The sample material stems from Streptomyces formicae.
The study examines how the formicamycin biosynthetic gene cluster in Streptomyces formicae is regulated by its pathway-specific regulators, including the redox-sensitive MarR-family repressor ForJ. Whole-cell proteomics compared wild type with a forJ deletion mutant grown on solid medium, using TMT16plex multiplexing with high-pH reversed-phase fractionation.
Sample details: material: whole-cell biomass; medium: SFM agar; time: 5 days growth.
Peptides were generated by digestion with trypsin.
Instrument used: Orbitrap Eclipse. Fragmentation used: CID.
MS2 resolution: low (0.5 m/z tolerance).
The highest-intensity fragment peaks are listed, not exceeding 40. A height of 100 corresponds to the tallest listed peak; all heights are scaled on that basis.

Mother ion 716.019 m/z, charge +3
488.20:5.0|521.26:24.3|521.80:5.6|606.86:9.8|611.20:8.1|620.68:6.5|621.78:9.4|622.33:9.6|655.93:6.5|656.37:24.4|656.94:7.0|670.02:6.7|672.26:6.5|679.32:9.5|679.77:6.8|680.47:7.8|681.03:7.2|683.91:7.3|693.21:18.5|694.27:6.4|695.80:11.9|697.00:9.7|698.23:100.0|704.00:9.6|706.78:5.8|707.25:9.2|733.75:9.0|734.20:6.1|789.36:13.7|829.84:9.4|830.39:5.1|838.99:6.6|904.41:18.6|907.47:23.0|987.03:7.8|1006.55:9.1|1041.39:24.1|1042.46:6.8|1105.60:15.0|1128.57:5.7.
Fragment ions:
488.20: y4
789.36: y7 +GED
904.41: y8 +D
1041.39: y9 +H
521.26: y9^2
622.33: b3 +(tmtpro)-EGM
907.47: b6 +AVD
1006.55: b7 +V
1105.60: b8 +V
621.78: b9^2 +H
679.32: b10^2 +D
829.84: b13^2 +GED
1042.46: y9 isotope
Hits:
- (tmtpro)-EGMAVDVVHDGEDALER (99%)
PTMs: a TMTpro tag on the N-terminus; Elemental formula: C83[13C]7H145N23[15N]2O33S; Monoisotopic mass: 2145.0333 Da; Share of listed intensity explained: 36%; Backbone bonds with an ion: 7 of 16; Source protein: Two-component response regulator (KY5_7446, A0A291QLV7); Residues: 19-35; Taxon: Streptomyces formicae; Residues the ladder does not order: E1-M3, A4-D6, G11-D13, A14-R17